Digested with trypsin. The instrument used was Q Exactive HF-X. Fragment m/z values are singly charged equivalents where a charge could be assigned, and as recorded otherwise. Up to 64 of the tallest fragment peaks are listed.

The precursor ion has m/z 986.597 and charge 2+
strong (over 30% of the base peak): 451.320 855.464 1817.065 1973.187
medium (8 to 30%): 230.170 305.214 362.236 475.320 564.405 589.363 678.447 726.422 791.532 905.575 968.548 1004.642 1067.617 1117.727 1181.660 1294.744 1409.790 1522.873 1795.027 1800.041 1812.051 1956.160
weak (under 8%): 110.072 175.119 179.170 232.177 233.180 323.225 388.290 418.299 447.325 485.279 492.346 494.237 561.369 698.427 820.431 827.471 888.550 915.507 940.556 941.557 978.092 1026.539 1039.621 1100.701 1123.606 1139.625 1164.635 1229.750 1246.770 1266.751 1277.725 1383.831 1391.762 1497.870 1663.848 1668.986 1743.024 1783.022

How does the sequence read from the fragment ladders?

Precursor m/z = 986.597, charge = 2+, neutral mass = 1971.179 Da.

y-ion ladder, read starting at the C-terminus, from H2O plus a proton (19.018):
y1 451.320: +432.302 = K(+304.21)
y2 564.405: +113.085 = L/I
y3 678.447: +114.042 = N
y4 791.532: +113.085 = L/I
y5 905.575: +114.043 = N
y6 1004.642: +99.067 = V
y7 1117.727: +113.085 = L/I
y8 1246.770: +129.043 = E
y9 1383.831: +137.061 = H
y10 1497.870: +114.039 = N
From the end of the y ladder to the whole peptide (MH+): 474.32 = a gap, perhaps A + V, or G + L/I, after taking off the terminal +304.21

Here is the b series, read from the N-terminus and starting from a proton (1.007):
b1 362.236: +361.229 = G with the terminal +304.21
b2 475.320: +113.084 = L/I
b3 589.363: +114.043 = N
b4 726.422: +137.059 = H
b5 855.464: +129.042 = E
b6 968.548: +113.084 = L/I
b7 1067.617: +99.069 = V
b8 1181.660: +114.043 = N
b9 1294.744: +113.084 = L/I
Last b ion to whole peptide (MH+, less water): 659.43 = residues left unassigned

The sequence assigned to this spectrum is [+304.2071]-GINHEIVNINLK[+304.2071], and its computed mass is 1971.176 Da. Telling L from I takes more than these masses.

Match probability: 0.99
Peak labels:
110.072 imm. H
305.214 whole tag
362.236 b1
447.325 a2
451.320 y1
475.320 b2
494.237 int INHE
561.369 a3
564.405 y2
589.363 b3
678.447 y3
698.427 a4
726.422 b4
791.532 y4
827.471 a5
855.464 b5
888.550 y5-NH3
905.575 y5
940.556 a6
941.557 a6 13C
968.548 b6
1004.642 y6
1039.621 a7
1067.617 b7
1100.701 y7-NH3
1117.727 y7
1164.635 b8-NH3
1181.660 b8
1229.750 y8-NH3
1246.770 y8
1266.751 a9
1277.725 b9-NH3
1294.744 b9
1383.831 y9
1391.762 b10-NH3
1497.870 y10